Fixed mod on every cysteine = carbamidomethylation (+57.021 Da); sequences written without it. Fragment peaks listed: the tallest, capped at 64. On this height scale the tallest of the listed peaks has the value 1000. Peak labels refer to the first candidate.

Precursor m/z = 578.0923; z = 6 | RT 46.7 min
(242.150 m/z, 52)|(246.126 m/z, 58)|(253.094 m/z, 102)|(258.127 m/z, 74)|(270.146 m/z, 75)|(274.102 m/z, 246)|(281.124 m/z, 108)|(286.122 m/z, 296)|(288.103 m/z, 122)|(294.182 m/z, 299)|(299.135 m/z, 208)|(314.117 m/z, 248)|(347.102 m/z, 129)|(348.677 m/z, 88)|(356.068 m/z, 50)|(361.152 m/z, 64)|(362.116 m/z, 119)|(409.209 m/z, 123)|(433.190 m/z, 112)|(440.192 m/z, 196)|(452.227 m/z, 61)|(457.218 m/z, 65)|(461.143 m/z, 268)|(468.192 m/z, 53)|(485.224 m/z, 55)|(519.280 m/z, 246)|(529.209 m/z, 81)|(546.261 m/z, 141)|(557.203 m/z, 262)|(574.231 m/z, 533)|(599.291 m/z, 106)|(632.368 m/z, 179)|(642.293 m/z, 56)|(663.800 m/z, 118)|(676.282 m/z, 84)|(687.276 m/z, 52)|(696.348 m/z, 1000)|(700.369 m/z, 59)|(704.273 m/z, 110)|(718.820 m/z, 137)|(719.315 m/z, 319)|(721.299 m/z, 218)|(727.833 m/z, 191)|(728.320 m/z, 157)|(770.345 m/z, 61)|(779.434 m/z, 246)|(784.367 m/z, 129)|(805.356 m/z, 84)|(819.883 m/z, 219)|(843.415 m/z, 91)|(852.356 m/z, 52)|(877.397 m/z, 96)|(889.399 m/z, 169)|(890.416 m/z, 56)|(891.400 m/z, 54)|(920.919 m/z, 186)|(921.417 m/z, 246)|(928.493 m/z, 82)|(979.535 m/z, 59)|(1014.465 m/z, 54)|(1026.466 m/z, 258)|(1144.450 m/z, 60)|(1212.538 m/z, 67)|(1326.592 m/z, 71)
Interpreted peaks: 294.18: y2 +FK, 409.21: y3 +D, 546.26: y4 +H, 889.40: y7 +DEV, 1026.47: y8 +H, 1212.54: y9 +W, 1326.59: y10 +N, 663.80: y10 2+, 727.83: y11 2+ +Q, 784.37: y12 2+ +I, 819.88: y13 2+ +A, 877.40: y14 2+ +D, 920.92: y15 2+ +S, 347.10: b3 +CGE, 461.14: b4 +N, 574.23: b5 +L, 721.30: b6 +F, 718.82: y11-H2O 2+, 719.32: y11-NH3 2+, 557.20: b5-NH3, 704.27: b6-NH3, 242.15: int IQ, 253.09: int HD, 274.10: int SDA, 281.12: int PNS-H2O, 299.14: int PNS, 361.15: int SWS, 687.28: int PNSWSD, 921.42: y15 2+ M+1
Peptide call: CGENLFMSSIPNSWSDAIQNWHDEVHDFK - 99%
Intensity explained: 53%
Order not fixed by the main ion series: C1-E3, M7-W14, D23-V25, F28-K29

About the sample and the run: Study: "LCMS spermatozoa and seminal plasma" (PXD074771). The sample was obtained from Equus caballus. The digest was prepared with trypsin. Run on Q Exactive HF, fragmented with HCD.